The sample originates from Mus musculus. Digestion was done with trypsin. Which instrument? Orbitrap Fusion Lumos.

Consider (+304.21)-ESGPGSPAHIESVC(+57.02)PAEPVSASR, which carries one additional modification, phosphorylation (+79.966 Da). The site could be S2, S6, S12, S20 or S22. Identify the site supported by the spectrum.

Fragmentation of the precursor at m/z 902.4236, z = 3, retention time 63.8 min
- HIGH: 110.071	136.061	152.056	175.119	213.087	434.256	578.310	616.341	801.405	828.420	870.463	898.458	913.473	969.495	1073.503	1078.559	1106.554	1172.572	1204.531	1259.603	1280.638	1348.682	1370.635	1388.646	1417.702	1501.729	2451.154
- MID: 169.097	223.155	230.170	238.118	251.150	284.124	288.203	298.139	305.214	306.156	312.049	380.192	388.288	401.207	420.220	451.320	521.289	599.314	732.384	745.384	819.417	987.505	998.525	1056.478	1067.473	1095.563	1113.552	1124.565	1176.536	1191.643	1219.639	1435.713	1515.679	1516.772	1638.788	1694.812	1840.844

The site turns out to be S6: (+304.21)-ESGPGS(+79.97)PAHIESVC(+57.02)PAEPVSASR. S6 accounts for b2 at 521.289, b3 at 578.310 and b5 at 732.384, which S2 cannot do. A fit to y12 at 1259.603, y13 at 1388.646 and y14 at 1501.729 is obtained with S6 and not with S12. The signal assigned to y9 at 913.473, y10 at 1073.503 and y13 at 1388.646 is compatible with S6 and not with S20.

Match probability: 0.99
Identified fragments: y9 (913.473), y13 (1388.646), b9-H3PO4 (1106.554), y10 (1073.503), b8-H3PO4 (969.495), y6 (616.341), b6-H3PO4 (801.405), y12 (1259.603), y14 (1501.729), imm(H) (110.071), b7-H3PO4 (898.458), b3 (578.310), y11 (1172.572), b11-H3PO4 (1348.682), b1 (434.256), y1 (175.119), b9 (1204.531), y13-H2O (1370.635), b12-H3PO4 (1435.713), b10-H3PO4 (1219.639), a9 (1176.536), cleaved tag (305.214), b8 (1067.473), b5 (732.384), y6-NH3 (599.314), int(HI) (251.150), b2 (521.289), y7 (745.384), int(HI-CO) (223.155), y15 (1638.788), y4 (420.220), int(PAE) (298.139), b12-H2O (1515.679), y10-NH3 (1056.478), int(PAH) (306.156), int(PA) (169.097), int(HIE) (380.192), b14-H3PO4 (1694.812)